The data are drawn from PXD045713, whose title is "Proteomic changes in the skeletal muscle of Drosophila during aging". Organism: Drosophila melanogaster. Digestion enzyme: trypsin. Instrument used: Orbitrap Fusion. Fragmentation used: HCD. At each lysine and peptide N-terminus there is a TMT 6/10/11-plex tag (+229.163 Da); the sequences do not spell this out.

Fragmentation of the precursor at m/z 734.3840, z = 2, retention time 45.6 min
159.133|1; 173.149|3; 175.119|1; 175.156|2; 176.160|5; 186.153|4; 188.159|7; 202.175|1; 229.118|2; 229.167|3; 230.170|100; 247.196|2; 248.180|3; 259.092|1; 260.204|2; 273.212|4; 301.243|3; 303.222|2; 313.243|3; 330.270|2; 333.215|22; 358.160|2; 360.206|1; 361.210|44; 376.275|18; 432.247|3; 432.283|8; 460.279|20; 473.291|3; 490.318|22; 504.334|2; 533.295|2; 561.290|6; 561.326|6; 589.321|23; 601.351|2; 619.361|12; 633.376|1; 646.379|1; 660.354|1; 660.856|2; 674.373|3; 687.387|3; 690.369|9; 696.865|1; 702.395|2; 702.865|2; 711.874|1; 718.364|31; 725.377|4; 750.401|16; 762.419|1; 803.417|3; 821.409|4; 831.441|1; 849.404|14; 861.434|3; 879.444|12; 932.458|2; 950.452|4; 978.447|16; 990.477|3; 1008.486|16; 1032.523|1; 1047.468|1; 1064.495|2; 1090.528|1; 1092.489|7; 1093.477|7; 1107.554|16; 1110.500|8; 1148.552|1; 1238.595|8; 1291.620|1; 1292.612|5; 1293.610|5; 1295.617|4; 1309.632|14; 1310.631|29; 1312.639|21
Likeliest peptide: MVEEMENK
Match confidence: confident
Also possible: -
Calculated mass: 1466.7515 Da | Share of listed intensity explained: 70% | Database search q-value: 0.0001 | Observed mass: 1466.753 Da | Order not shown by the fragments: none
Annotation:
* 230.17 = cleaved tag
* 361.21 = b1
* 718.36 = b4
* 589.32 = b3
* 490.32 = y2
* 333.22 = a1
* 460.28 = b2
* 376.28 = y1
* 978.45 = b6
* 1107.55 = y7
* 1008.49 = y6
* 750.40 = y4
* 849.40 = b5
* 619.36 = y3
* 879.44 = y5
* 690.37 = a4
* 432.28 = a2
* 1092.49 = b7
* 561.33 = a3
* 821.41 = a5
* 950.45 = a6
* 725.38 = parent-H2O^2+
* 990.48 = y6-H2O
* 473.29 = y2-NH3
* 861.43 = y5-H2O
* 601.35 = y3-H2O
* 358.16 = internal VEE
* 229.12 = internal VE
* 1064.50 = a7
* 1090.53 = y7-NH3
* 259.09 = internal EE